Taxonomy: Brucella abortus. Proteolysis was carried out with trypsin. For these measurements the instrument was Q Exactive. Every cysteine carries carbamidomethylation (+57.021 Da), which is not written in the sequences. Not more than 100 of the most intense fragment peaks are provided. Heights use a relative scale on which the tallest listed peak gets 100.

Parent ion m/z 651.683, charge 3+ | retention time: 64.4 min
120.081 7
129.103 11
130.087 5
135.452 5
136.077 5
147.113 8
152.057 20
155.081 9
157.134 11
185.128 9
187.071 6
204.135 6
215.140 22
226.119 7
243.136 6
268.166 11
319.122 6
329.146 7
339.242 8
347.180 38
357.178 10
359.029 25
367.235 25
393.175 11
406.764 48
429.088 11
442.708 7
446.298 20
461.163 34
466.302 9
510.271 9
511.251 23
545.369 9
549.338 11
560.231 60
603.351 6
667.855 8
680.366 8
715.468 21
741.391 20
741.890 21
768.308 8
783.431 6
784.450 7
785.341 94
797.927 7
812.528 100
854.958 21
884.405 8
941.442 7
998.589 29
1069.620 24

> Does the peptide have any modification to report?
None to report.

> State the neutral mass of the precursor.
1952.027 Da; that is (m/z − 1.00728) times 3.

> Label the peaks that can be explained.
147.113: y1 | 446.298: y4 | 545.369: y5 | 715.468: y7 | 812.528: y8 | 406.764: y8++ | 998.589: y10 | 1069.620: y11 | 461.163: b3 | 560.231: b4 | 785.341: b7 | 884.405: b8 | 129.103: y1-H2O | 130.087: y1-NH3 | 215.140: y4-NH3++ | 768.308: b7-NH3 | 319.122: a2 | 155.081: int PG | 187.071: int AD | 226.119: int PAG | 268.166: int VPA | 357.178: int VADA | 367.235: int PGLV | 466.302: int PGLVV | 511.251: int PAGVAD

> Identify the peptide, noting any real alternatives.
CWNVPAGVADAPGLVVTVK, probability 0.99

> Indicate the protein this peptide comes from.
TolA, tolA protein (tolA, Q57BI2), residues 273 to 291.

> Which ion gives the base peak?
The m/z 812.528 peak is y8, meaning the last 8 residues (PGLVVTVK), charge 1+.